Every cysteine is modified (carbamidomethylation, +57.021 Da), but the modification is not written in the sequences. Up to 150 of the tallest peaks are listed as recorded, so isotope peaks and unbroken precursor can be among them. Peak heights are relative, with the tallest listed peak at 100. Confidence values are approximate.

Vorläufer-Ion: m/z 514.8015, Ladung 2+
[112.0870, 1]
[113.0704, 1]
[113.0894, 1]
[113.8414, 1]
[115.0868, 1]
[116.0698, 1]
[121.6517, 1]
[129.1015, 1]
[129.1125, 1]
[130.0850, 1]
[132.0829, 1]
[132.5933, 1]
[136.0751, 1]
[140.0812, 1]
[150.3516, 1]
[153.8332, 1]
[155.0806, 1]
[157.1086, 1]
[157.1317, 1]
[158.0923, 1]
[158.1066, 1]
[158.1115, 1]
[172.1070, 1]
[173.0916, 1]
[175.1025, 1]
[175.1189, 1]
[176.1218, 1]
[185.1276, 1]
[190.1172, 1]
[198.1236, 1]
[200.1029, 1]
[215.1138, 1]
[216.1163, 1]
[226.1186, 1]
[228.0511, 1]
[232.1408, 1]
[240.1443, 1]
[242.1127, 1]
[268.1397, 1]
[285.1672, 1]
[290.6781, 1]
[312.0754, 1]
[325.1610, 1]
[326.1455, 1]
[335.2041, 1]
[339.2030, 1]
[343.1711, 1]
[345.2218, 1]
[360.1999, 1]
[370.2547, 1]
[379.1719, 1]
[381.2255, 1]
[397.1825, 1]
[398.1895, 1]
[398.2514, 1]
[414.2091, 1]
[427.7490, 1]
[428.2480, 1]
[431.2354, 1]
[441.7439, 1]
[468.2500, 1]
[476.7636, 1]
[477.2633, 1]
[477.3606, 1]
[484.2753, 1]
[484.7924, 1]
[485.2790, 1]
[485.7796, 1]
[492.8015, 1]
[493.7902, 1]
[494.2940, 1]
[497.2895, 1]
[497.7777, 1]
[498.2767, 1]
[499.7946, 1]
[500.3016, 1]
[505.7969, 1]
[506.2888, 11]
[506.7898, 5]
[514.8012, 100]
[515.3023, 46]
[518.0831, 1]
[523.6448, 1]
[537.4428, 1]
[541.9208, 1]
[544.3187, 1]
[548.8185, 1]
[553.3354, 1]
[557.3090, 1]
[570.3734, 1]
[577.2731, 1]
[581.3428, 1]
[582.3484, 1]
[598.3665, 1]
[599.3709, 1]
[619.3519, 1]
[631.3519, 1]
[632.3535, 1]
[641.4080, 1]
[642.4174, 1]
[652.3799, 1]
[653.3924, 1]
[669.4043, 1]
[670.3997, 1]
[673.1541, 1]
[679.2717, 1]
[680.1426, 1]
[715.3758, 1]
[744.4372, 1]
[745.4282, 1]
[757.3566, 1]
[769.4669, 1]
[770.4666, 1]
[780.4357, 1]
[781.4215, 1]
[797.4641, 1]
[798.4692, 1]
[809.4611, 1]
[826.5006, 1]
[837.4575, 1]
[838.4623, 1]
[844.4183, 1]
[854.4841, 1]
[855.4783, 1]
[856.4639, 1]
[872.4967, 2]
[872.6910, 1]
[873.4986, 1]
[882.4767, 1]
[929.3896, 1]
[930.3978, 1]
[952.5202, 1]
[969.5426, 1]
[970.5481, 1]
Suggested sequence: RQLSLAQGR
Match confidence: high, 99%
Other contenders: none
Modified residues: none
Elemental formula: C42H77N17O13
Residues whose order the peaks leave open: none
Interpreted peaks:
175.12,y1+
232.14,y2+
360.20,y3+
431.24,y4+
544.32,y5+
631.35,y6+
744.44,y7+
872.50,y8+
285.17,b2+
398.25,b3+
485.28,b4+
598.37,b5+
669.40,b6+
335.20,b6++
797.46,b7+
854.48,b8+
427.75,b8++
157.11,y1-H2O+
158.09,y1-NH3+
215.11,y2-NH3+
343.17,y3-NH3+
414.21,y4-NH3+
268.14,b2-NH3+
381.23,b3-NH3+
581.34,b5-NH3+
290.68,b5-H2O++
652.38,b6-NH3+
780.44,b7-NH3+
837.46,b8-NH3+
129.11,a1+
370.25,a3+
570.37,a5+
641.41,a6+
769.47,a7+
505.80,prec-H2O++
506.29,prec-NH3++
514.80,prec++
157.13,internal LA-CO
172.11,internal AQ-CO
185.13,internal LA
200.10,internal AQ
112.09,immonium R-NH3
113.09,immonium R-NH3 isotope
176.12,y1+ isotope
216.12,y2-NH3+ isotope
428.25,b8++ isotope
506.79,prec-NH3++ isotope
515.30,prec++ isotope
582.35,b5-NH3+ isotope
599.37,b5+ isotope
632.35,y6+ isotope
642.42,a6+ isotope
770.47,a7+ isotope
798.47,b7+ isotope
838.46,b8-NH3+ isotope
873.50,y8+ isotope

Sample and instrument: MS2 fragmentation method: HCD. The peptides are synthetic standards.